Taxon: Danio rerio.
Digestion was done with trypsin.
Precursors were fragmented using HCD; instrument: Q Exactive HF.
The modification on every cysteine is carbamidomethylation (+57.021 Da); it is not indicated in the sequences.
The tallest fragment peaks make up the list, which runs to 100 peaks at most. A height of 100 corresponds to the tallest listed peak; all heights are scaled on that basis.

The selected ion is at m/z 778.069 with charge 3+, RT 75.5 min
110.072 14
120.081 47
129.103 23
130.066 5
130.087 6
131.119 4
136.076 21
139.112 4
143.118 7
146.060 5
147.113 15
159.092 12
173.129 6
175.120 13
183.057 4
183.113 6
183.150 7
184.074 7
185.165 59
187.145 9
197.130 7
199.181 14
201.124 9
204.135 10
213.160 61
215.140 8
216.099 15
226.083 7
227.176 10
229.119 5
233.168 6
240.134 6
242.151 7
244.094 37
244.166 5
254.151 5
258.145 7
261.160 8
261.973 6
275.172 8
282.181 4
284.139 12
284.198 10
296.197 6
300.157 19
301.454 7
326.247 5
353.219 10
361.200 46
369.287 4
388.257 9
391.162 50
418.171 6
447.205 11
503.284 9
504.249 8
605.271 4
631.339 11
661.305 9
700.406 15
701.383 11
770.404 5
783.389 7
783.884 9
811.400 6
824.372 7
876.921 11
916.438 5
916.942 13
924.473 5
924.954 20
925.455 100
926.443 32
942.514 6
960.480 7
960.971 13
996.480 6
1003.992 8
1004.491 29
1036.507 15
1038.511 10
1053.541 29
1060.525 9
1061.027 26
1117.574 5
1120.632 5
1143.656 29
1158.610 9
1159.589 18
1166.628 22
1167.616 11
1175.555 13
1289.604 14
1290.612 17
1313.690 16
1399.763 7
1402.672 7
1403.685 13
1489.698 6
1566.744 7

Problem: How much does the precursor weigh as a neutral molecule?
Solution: The calculation (m/z − 1.00728) × 3 returns 2331.185 Da.

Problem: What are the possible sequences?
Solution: VLLSAPWYINHITYGQDWR
Match probability: 99%

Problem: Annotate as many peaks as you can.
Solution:
110.072: imm(H)
136.076: imm(Y)
159.092: imm(W)
175.120: y1
185.165: a2
213.160: b2
326.247: b3
361.200: y2
447.205: int(PWY)
661.305: y5
783.389: y12²⁺
783.884: y12²⁺ M+1
824.372: y6
916.438: y14-NH3²⁺
924.954: y14²⁺
960.480: y15²⁺
1003.992: y16²⁺
1038.511: y8
1060.525: y17²⁺
1175.555: y9
1289.604: y10
1290.612: y10 M+1
1402.672: y11

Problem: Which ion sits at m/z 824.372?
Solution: The peak at m/z 824.372 is the ion y6, which here means the last 6 residues (YGQDWR), charge 1+.

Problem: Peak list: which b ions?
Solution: b2 and b3.

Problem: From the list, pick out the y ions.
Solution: y1, y2, y5, y6, y8, y9, y10, y11, y12, y14, y15, y16 and y17.